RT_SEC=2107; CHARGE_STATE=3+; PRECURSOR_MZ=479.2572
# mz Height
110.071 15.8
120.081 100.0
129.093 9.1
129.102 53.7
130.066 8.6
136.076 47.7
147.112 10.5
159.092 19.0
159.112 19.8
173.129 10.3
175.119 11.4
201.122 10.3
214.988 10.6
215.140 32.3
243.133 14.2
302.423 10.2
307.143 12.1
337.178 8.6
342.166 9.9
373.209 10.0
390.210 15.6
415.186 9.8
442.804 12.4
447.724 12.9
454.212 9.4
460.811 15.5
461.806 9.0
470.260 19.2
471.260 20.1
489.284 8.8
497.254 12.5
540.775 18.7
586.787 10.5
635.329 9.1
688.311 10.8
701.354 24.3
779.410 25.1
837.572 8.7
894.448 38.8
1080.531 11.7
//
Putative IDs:
1) LELSVDGAK[Carbamidomethyl]QYR | 70%
Neutral mass: 1434.750 Da
Peak annotations: [(175.119, "y1 +R"), (779.410, "y6"), (390.210, "y6++"), (894.448, "y7 +D"), (447.724, "y7++"), (497.254, "y8++ +V"), (1080.531, "y9 +S"), (540.775, "y9++"), (243.133, "b2 +LE"), (215.140, "a2"), (136.076, "imm Y")]

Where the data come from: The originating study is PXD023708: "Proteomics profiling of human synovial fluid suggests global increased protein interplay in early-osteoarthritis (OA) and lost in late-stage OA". The analysed material came from Homo sapiens. The sample: material: synovial fluid; clinical group: knee osteoarthritis. Digestion of the proteins employed trypsin. Instrument: Q Exactive HF-X, HCD.